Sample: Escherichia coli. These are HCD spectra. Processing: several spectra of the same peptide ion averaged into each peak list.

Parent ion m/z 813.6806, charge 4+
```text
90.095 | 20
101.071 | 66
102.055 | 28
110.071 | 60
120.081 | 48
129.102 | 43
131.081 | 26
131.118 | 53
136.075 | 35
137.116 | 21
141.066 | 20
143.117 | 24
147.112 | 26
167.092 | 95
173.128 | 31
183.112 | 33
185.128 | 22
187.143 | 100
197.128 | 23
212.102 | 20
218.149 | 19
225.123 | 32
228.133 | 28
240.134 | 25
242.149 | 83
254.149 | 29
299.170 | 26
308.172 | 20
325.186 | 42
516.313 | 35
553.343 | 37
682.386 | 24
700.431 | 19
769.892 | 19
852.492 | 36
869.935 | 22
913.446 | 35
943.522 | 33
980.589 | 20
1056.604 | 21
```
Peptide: LQTLGLTQGTVVTISAEGEDEQKAVEHLVK[Carboxymethyl], 60%
Fragment matches: 242.149 -> b2 +LQ | 225.123 -> b2-NH3 | 325.186 -> b3-H2O | 101.071 -> Imm-Q | 102.055 -> Imm-E | 110.071 -> Imm-H